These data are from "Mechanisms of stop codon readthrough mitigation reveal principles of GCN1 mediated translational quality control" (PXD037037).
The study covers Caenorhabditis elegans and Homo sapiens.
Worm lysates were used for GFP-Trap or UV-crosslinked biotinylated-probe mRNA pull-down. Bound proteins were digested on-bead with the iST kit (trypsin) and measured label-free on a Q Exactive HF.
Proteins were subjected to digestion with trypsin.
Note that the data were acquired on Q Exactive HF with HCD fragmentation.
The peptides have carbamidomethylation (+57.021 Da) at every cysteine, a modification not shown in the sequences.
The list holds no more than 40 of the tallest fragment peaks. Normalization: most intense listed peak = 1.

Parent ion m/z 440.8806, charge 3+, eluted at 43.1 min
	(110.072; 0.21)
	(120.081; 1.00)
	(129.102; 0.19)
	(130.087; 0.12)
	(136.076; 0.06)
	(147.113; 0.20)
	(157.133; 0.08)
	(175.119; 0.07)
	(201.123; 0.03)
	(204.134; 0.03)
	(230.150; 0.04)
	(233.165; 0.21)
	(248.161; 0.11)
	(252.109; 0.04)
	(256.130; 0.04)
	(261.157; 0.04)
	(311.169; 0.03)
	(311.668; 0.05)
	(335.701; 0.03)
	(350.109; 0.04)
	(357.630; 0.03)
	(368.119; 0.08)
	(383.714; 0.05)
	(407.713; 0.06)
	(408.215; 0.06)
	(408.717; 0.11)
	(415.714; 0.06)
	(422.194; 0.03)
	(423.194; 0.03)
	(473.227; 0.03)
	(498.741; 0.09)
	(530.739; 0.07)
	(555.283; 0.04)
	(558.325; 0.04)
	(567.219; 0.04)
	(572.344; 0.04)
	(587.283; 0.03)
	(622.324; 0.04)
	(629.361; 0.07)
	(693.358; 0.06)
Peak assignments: 147.113 (y1 +K) | 248.161 (y2 +T) | 622.324 (y6) | 311.668 (y6(2+)) | 693.358 (y7 +A) | 415.714 (y8(2+) +H) | 473.227 (y9(2+) +D) | 530.739 (y10(2+) +D) | 587.283 (y11(2+) +I) | 261.157 (b2 +FI) | 129.102 (y1-H2O) | 130.087 (y1-NH3) | 230.150 (y2-H2O) | 558.325 (y6-CH4SO) | 629.361 (y7-CH4SO) | 383.714 (y8-CH4SO(2+)) | 498.741 (y10-CH4SO(2+)) | 555.283 (y11-CH4SO(2+)) | 233.165 (a2) | 201.123 (internal VT) | 368.119 (internal DDH) | 110.072 (imm H) | 120.081 (imm F)
First choice: FIDDHAGAM[+15.9949]VTK
Reliability: very strong
Theoretical neutral mass: 1319.6180 Da; Explained intensity: 78%; Backbone bonds with an ion: 8 of 11; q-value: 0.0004; Protein's organism: Caenorhabditis elegans; Measured neutral mass: 1319.620 Da; Order not shown by the fragments: G7-V10